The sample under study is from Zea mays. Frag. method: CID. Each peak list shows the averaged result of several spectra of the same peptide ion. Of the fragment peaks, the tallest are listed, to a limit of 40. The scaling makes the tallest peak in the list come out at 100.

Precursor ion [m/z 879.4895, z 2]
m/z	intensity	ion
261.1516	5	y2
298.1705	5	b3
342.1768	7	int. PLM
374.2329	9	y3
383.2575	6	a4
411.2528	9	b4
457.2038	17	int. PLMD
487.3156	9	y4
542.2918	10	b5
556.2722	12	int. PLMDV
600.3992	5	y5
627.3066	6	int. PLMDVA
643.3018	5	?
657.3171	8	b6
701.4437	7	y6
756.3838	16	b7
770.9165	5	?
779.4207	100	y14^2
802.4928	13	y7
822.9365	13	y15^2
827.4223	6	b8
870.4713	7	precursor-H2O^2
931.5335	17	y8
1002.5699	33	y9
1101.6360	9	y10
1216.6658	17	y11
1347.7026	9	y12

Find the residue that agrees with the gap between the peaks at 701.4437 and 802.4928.
The residue mass of threonine (T) is 101.0477, which matches the gap of 101.0491.

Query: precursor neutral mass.
Applying (m/z − 1.00728) × 2 yields 1756.964 Da.

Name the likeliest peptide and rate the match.
LSPLMDVAETTLLLNK [almost certain]

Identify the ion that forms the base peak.
Ion: y14^2. m/z: 779.4207. Corresponds to the last 14 residues (PLMDVAETTLLLNK), charge 2+.

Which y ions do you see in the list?
y2, y3, y4, y5, y6, y7, y8, y9, y10, y11, y12, y14 and y15.

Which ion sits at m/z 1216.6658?
For m/z 1216.6658, the assignment is y11: the last 11 residues (DVAETTLLLNK), charge 1+.